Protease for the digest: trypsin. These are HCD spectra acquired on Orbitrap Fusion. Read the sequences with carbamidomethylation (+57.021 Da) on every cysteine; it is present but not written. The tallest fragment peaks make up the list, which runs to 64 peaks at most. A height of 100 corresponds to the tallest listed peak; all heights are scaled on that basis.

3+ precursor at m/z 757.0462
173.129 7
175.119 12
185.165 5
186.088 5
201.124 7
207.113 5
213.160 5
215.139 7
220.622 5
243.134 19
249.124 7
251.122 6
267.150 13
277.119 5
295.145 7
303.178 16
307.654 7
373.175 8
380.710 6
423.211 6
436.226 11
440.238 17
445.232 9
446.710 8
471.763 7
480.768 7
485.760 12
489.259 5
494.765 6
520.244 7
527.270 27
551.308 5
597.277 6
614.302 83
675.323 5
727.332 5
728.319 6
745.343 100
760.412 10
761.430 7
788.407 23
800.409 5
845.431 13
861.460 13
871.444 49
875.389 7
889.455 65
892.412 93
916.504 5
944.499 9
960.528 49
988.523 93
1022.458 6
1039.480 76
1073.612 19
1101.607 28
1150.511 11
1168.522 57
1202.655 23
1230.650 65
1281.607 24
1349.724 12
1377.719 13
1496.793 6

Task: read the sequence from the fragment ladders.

The precursor sits at m/z 757.0462 with charge 3+, so the neutral mass is 2268.117 Da.

y-ion ladder, read starting at the C-terminus, from H2O plus a proton (19.018):
y1 175.119: +156.101 = R
y 303.178: +128.059 = a gap, perhaps Q, or A + G
y 440.238: +137.060 = H
y 527.270: +87.032 = S
y 614.302: +87.032 = S
y 745.343: +131.041 = M
y 892.412: +147.069 = F
y 1039.480: +147.068 = F
y 1168.522: +129.042 = E
y 1281.607: +113.085 = L/I
From the last y ion to the intact peptide (MH+): 987.52 = a gap (residues unknown)

Here is the b series, read from the N-terminus and starting from a proton (1.007):
b2 186.088: +185.081 = a gap, perhaps A + N, or G + Q
b4 489.259: +303.171 = a gap, perhaps F + R
b 675.323: +186.064 = a gap, perhaps W, or A + D, or E + G
b 788.407: +113.084 = L/I
b 889.455: +101.048 = T
b 988.523: +99.068 = V
b 1101.607: +113.084 = L/I
b 1230.650: +129.043 = E
b 1377.719: +147.069 = F

Together the steps give (185.081 Da)(303.171 Da)(186.064 Da)LTVLEFFMSSH(128.059 Da)R, with each open stretch written as its mass. L is written for L/I.

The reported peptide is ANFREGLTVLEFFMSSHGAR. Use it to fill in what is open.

185.081: AN, 185.080 by calculation
303.171: FR, 303.170 by calculation
186.064: EG, 186.064 by calculation
128.059: GA, 128.059 by calculation
Calculated mass 2268.111 Da; observed 2268.117 Da.

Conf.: 0.99
Peak identities:
  175.12 y1
  303.18 y3
  440.24 y4
  220.62 y4 2+
  527.27 y5
  614.30 y6
  307.65 y6 2+
  745.34 y7
  373.18 y7 2+
  892.41 y8
  446.71 y8 2+
  1039.48 y9
  520.24 y9 2+
  1168.52 y10
  1281.61 y11
  186.09 b2
  489.26 b4
  675.32 b6
  788.41 b7
  889.46 b8
  445.23 b8 2+
  988.52 b9
  494.77 b9 2+
  1101.61 b10
  551.31 b10 2+
  1230.65 b11
  1377.72 b12
  423.21 y4-NH3
  597.28 y6-NH3
  727.33 y7-H2O
  728.32 y7-NH3
  875.39 y8-NH3
  1022.46 y9-NH3
  1150.51 y10-H2O
  871.44 b8-H2O
  436.23 b8-H2O 2+
  485.76 b9-H2O 2+
  760.41 a7
  861.46 a8
  960.53 a9
  1073.61 a10
  1202.66 a11
  1349.72 a12
  173.13 int TV-CO
  185.17 int VL-CO
  201.12 int TV
  213.16 int VL
  215.14 int LT
  243.13 int LE
  249.12 int EF-CO
  267.15 int FF-CO
  277.12 int EF
  295.15 int FF